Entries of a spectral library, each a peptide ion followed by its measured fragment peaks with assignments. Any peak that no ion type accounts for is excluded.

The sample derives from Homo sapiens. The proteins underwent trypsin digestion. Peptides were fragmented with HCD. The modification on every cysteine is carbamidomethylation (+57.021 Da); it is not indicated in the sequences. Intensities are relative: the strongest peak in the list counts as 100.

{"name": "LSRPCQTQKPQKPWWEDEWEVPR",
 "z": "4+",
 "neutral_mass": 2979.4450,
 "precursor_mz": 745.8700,
 "mz_array": [272.17, 159.09, 175.12, 930.42, 686.36, 371.24, 1059.48, 815.41, 971.47, 500.28, 1099.56, 354.21, 101.07, 102.06, 201.12, 1245.55, 1528.68, 173.13, 255.15, 843.40, 742.36, 357.22, 825.40, 158.09, 714.37, 133.04, 112.09],
 "intensity_array": [100.00, 71.40, 45.19, 37.29, 34.85, 33.49, 29.29, 27.80, 27.15, 25.17, 23.43, 23.29, 23.27, 23.18, 22.30, 21.30, 20.20, 19.21, 19.05, 18.09, 16.89, 16.82, 16.48, 9.42, 9.12, 8.15, 7.77],
 "label": ["y2+", "imm. W", "y1+", "y7+", "y5+", "y3+", "y8+", "y6+", "b8+", "y4+", "b9+", "y3-NH3+", "imm. Q", "imm. E", "b2+", "y9+", "y11+", "a2+", "y2-NH3+", "b7+", "b6+", "b3+", "b7-H2O+", "y1-NH3+", "a6+", "imm. C(cam)", "imm. R-NH3"]}
Probability correct: 99%

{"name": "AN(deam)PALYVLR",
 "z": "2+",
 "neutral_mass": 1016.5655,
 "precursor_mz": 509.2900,
 "mz_array": [663.42, 416.26, 734.46, 550.33, 831.51, 169.10, 141.10, 175.12, 387.27, 282.18, 288.20, 187.07, 159.08, 284.12, 136.08, 158.09, 445.25, 271.18, 185.09, 468.24, 544.31, 213.09, 355.16, 277.15, 447.26],
 "intensity_array": [100.00, 82.81, 76.76, 76.12, 58.45, 56.05, 33.59, 18.87, 17.52, 17.30, 11.52, 11.10, 10.53, 9.11, 7.21, 5.08, 4.95, 4.91, 3.59, 3.44, 3.24, 3.17, 3.16, 2.89, 2.80],
 "label": ["y5+", "y7++", "y6+", "y4+", "y7+", "PA internal", "PA-CO internal", "y1+", "y3+", "PAL internal", "y2+", "b2+", "a2+", "b3+", "imm. Y", "y1-NH3+", "PALY internal", "y2-NH3+", "N(deam)P-CO internal", "b5+", "PALYV internal", "N(deam)P internal", "b4+", "LY internal", "ALYV internal"]}
Probability correct: 99%

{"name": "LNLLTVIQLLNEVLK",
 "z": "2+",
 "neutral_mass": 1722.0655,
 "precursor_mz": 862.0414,
 "mz_array": [228.13, 341.22, 1269.77, 1069.66, 956.57, 213.16, 602.34, 1168.72, 828.51, 939.53, 147.11, 636.41, 715.43, 185.16, 200.14, 215.14, 260.20, 197.13],
 "intensity_array": [100.00, 63.53, 60.35, 44.70, 29.42, 22.13, 20.06, 12.44, 12.07, 8.92, 8.75, 8.34, 8.29, 8.11, 7.73, 6.00, 5.87, 5.84],
 "label": ["b2+", "b3+", "y11+", "y9+", "y8+", "VI internal", "y5+", "y10+", "y7+", "y8-NH3+", "y1+", "b6-H2O+", "y6+", "VI-CO internal", "a2+", "LT internal", "y2+", "LT-H2O internal"]}
Probability correct: 99%